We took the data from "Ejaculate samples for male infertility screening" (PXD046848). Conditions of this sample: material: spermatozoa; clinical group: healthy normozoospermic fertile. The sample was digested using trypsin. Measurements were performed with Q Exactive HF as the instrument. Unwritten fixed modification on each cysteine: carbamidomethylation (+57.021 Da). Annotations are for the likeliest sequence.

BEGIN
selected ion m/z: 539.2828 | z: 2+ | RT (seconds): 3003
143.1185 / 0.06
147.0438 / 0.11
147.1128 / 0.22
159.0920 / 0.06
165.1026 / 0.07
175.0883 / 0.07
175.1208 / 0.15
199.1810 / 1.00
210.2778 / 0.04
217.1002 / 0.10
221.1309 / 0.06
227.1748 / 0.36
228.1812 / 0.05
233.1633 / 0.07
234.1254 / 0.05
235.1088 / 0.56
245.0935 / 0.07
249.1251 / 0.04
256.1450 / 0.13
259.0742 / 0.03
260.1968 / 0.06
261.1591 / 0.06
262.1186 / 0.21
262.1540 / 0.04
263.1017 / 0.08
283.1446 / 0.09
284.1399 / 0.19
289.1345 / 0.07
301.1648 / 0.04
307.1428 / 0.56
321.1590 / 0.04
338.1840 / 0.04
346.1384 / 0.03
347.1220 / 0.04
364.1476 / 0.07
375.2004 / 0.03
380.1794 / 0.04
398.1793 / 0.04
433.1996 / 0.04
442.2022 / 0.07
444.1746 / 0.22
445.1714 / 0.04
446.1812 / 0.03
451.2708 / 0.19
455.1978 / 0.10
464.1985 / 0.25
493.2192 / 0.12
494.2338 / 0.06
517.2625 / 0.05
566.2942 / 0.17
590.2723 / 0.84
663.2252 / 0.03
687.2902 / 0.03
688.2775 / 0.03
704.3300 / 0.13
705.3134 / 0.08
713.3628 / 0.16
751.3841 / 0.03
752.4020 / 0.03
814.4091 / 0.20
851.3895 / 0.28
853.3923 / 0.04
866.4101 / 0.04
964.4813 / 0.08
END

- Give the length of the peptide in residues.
  Number of residues: 8.

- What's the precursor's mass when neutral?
  Result 1076.551 Da; calc: (m/z − 1.00728) × 2.

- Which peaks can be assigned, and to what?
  [(147.1128, "y1"), (307.1428, "y2"), (493.2192, "y3"), (590.2723, "y4"), (704.3300, "y5"), (851.3895, "y6"), (964.4813, "y7"), (227.1748, "b2"), (289.1345, "y2-H2O"), (687.2902, "y5-NH3"), (199.1810, "a2"), (233.1633, "int LF-CO"), (234.1254, "int FN-CO"), (256.1450, "int PW-CO"), (261.1591, "int LF"), (262.1186, "int FN"), (284.1399, "int PW"), (375.2004, "int LFN"), (398.1793, "int NPW"), (159.0920, "W immonium")]

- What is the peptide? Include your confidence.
  LLFNPWCK, firm, 99%

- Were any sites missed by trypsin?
  None present.

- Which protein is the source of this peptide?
  Protein-glutamine gamma-glutamyltransferase 4 (TGM4, P49221), residues 136 to 143.